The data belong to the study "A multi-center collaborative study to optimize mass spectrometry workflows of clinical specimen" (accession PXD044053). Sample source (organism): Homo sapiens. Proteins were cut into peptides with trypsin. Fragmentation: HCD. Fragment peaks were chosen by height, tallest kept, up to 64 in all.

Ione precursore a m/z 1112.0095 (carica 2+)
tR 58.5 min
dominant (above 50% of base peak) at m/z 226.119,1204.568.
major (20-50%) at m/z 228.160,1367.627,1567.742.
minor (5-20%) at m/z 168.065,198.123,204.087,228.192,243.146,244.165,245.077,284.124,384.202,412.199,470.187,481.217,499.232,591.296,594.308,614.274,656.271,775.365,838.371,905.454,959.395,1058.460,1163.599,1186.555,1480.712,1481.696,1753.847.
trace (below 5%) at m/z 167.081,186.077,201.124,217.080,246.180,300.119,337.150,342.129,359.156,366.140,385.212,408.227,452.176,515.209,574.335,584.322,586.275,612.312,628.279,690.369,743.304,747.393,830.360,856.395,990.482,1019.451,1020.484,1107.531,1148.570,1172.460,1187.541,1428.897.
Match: DEPQWSLYPSDSQVSEEVK (prob. 0.99)
PTMs: none
Formula: C97H143N23O37
Calculated monoisotopic mass: 2222.0015 Da
Precursor mass error: +1.3 ppm
Species: Homo sapiens
Termini: one end was not made by the enzyme
Marked peaks:
- y2+, 246.180
- y5+, 591.296
- y6+, 690.369
- y8+, 905.454
- y9+, 1020.484
- y10+, 1107.531
- y11+, 1204.568
- y12+, 1367.627
- y13+, 1480.712
- y14+, 1567.742
- y15+, 1753.847
- b2+, 245.077
- b3+, 342.129
- b4+, 470.187
- b5+, 656.271
- b6+, 743.304
- b7+, 856.395
- b8+, 1019.451
- y11-H2O+, 1186.555
- y11-NH3+, 1187.541
- y14-H2O++, 775.365
- b4-H2O+, 452.176
- b7-H2O+, 838.371
- a2+, 217.080
- internal PQ-CO, 198.123
- internal SL, 201.124
- internal PQ, 226.119
- internal PSD, 300.119
- internal PQW, 412.199
- internal PQWS, 499.232
- internal PSDSQ, 515.209
- internal PQWSL, 612.312
- internal PSDSQV, 614.274